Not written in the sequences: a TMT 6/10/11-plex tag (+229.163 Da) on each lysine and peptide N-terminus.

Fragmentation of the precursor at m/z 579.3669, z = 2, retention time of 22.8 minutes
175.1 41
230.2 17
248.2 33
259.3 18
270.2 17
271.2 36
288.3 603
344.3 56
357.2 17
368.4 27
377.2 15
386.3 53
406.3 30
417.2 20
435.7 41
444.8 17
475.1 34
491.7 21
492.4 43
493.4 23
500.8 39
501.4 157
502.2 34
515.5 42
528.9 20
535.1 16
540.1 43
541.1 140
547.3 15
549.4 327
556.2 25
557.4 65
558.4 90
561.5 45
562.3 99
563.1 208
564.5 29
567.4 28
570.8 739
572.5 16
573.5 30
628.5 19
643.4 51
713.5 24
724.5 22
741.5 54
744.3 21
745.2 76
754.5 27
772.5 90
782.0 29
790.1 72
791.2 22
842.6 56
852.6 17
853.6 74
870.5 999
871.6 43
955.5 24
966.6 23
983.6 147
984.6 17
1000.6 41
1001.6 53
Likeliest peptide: RELIELR, 0.85; else RELLELR, 0.10
Chemical formula: C48[13C]4H93N14[15N]O14
Share of listed intensity explained: 59%
Backbone bonds with an ion: 5 of 6
Order not fixed by the main ion series: none
What each peak is for the first candidate:
* 175.1 = y1
* 270.2 = y2-18
* 271.2 = y2-17
* 288.3 = y2
* 386.3 = b1
* 515.5 = b2
* 570.8 = p-18^2+
* 643.4 = y5
* 713.5 = a4
* 724.5 = b4-17
* 741.5 = b4
* 754.5 = y6-18
* 772.5 = y6
* 842.6 = a5
* 853.6 = b5-17
* 870.5 = b5
* 871.6 = b5 isotope
* 966.6 = b6-17
* 983.6 = b6
* 984.6 = b6 isotope

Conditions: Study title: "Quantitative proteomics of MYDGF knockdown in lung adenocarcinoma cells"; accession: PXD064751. Sample from Homo sapiens. Protein in TEABC, TCEP reduction, MMTS alkylation, trypsin digestion, TMT 6-plex labelling and pooling; SCX fractionation then nano reversed-phase C18 LC-MS/MS on an Orbitrap Fusion Lumos. The sample was digested using trypsin. Spectra were recorded on Orbitrap Fusion Lumos using CID fragmentation. Fragment masses are of low resolution, good to about 0.5 m/z.